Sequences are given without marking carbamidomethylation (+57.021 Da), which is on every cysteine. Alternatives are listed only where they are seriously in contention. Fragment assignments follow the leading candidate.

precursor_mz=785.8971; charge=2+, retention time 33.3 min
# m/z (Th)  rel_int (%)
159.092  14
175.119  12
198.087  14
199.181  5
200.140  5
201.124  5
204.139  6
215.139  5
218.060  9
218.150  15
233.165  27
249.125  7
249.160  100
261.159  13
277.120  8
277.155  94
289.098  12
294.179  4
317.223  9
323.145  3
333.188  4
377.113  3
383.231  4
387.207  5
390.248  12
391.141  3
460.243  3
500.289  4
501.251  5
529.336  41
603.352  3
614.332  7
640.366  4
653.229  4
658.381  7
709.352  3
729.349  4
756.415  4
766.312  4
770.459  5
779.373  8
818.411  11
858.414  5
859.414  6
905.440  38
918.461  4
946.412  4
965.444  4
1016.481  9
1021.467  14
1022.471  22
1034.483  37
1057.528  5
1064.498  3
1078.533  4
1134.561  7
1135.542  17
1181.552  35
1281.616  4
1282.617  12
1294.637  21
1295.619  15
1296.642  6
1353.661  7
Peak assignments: 218.150 y2 +AK, 529.336 y5 +PTI, 658.381 y6 +E, 818.411 y7 +C, 905.440 y8 +S, 1034.483 y9 +E, 1181.552 y10 +F, 1294.637 y11 +L, 729.349 y12^2 +Y, 277.155 b2 +LY, 200.140 y2-H2O, 201.124 y2-NH3, 640.366 y6-H2O, 1016.481 y9-H2O, 249.160 a2, 215.139 int. TI, 233.165 int. LF-CO, 249.125 int. FE-CO, 261.159 int. LF, 277.120 int. FE, 377.113 int. ESC, 383.231 int. PTIA
Proposed peptide: LYLFESCEPTIAK (confidence 99%)
Chemical formula: C72H111N15O22S
Bond coverage: 9 of 12
Precursor neutral mass: 1569.780 Da
Order taken from the database: P9-I11, A12-K13
Probable second peptide in the scan: GCAFLYEDIYYR (2+), giving 175.119 y1, 218.060 b2, 289.098 b3, 614.332 y4, 1021.467 y7, 1281.616 y9

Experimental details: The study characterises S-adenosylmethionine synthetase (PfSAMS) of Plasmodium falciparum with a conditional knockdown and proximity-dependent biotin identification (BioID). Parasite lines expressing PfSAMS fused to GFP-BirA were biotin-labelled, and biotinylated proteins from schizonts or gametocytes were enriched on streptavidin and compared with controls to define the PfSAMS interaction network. Recorded for this sample: organism: Plasmodium falciparum; strain: NF54; extract: streptavidin pull-down of biotinylated proteins; method: nanoLC-MS/MS Orbitrap Exploris 480 DDA positive mode. Enzymatic digestion was performed using trypsin. Precursor fragmentation: HCD.